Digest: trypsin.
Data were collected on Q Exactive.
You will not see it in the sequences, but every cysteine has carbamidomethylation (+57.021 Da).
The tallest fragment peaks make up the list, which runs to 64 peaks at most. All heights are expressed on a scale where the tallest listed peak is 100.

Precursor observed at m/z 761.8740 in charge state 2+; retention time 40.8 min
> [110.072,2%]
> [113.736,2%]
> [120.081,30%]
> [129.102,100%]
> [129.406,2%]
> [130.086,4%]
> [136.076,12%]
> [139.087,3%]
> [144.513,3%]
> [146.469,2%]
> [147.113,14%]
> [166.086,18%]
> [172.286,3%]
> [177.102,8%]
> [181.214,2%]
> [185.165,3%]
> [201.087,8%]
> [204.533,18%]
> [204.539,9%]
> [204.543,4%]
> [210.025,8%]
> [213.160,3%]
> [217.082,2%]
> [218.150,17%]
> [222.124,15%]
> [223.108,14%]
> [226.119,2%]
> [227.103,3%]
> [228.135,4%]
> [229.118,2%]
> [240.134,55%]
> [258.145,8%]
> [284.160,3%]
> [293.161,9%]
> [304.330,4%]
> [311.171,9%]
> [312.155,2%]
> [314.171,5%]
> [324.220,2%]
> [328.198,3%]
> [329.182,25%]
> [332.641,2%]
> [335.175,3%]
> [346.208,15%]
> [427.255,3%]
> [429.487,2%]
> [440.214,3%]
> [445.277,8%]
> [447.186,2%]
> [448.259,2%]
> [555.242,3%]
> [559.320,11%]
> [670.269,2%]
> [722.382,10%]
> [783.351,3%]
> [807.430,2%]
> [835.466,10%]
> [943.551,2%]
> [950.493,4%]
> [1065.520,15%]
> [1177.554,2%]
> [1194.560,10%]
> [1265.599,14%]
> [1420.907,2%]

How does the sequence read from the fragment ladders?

With a charge of 2+, the precursor at m/z 761.8740 amounts to 1521.733 Da as a neutral molecule.

Starting from water plus a proton (19.018), the y series reads from the C-terminus:
y1 147.113: +128.095 = K
y2 218.150: +71.037 = A
y3 346.208: +128.058 = Q
y4 445.277: +99.069 = V
y5 559.320: +114.043 = N
y6 722.382: +163.062 = Y
y7 835.466: +113.084 = L/I
y8 950.493: +115.027 = D
y9 1065.520: +115.027 = D
y10 1194.560: +129.040 = E
y11 1265.599: +71.039 = A
Subtracting the last y ion from MH+: 257.14 = perhaps E + K, or R + T (order unknown)

The b ions, taken from the N-terminus, build up from a proton (1.007):
b2 258.145: +257.138 = perhaps E + K, or R + T (order unknown)
b3 329.182: +71.037 = A

The steps fix [257.138]AEDDLYNVQAK, where a mass stands for residues that they leave open. L stands for leucine or isoleucine, which have the same mass.

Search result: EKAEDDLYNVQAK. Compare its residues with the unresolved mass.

257.138 = EK (calculated 257.138)
Whole peptide: calculated 1521.731 Da, measured 1521.733.

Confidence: 99%
Annotation: 147.11 -> y1; 218.15 -> y2; 346.21 -> y3; 445.28 -> y4; 559.32 -> y5; 722.38 -> y6; 835.47 -> y7; 950.49 -> y8; 1065.52 -> y9; 1194.56 -> y10; 1265.60 -> y11; 258.15 -> b2; 329.18 -> b3; 129.10 -> y1-H2O; 130.09 -> y1-NH3; 328.20 -> y3-H2O; 240.13 -> b2-H2O; 311.17 -> b3-H2O; 312.16 -> b3-NH3; 440.21 -> b4-H2O; 555.24 -> b5-H2O; 670.27 -> b6-H2O; 783.35 -> b7-H2O; 201.09 -> int AE; 228.14 -> int VQ; 229.12 -> int DL; 136.08 -> imm Y